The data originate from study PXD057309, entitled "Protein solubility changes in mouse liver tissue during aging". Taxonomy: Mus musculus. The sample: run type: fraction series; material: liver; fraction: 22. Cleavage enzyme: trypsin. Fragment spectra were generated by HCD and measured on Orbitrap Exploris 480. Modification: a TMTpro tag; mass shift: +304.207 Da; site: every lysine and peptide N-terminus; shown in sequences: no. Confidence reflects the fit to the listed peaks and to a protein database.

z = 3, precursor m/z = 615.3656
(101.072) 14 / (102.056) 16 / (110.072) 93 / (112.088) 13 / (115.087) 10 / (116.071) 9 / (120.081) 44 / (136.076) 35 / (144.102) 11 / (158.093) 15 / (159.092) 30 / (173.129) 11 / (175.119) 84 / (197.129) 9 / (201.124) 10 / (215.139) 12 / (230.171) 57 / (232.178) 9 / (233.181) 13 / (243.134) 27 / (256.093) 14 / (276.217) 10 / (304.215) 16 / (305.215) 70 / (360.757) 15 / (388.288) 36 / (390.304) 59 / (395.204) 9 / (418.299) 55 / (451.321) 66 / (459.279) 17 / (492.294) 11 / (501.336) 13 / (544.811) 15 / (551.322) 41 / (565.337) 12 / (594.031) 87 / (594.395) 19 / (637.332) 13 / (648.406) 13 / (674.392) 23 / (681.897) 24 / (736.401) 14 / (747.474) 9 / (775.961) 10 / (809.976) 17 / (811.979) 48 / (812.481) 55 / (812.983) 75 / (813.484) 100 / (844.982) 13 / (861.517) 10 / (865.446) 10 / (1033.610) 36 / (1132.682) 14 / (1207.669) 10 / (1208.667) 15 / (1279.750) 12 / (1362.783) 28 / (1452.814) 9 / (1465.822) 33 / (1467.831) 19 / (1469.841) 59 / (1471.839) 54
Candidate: IM[Oxidation]FVGGPNTRK
Estimated probability: 99%
Close rivals: none
PTMs: oxidation on M2
Formula: C70[13C]14H140N18[15N]4O21S
Share of listed intensity explained: 31%
Order not shown by the fragments: G5-T9
Marked peaks: p-CH4SO³⁺ (594.031) | whole tag (305.215) | y1 (451.321) | a1 (390.304) | b1 (418.299) | immonium F (120.081) | y7 (1033.610) | y10-CH4SO (1362.783) | y2²⁺ (304.215) | y8 (1132.682) | b2-CH4SO (501.336) | immonium R-NH3 (112.088) | b3-CH4SO (648.406) | b2 (565.337) | y9 (1279.750) | b6-CH4SO (861.517) | b4-CH4SO (747.474)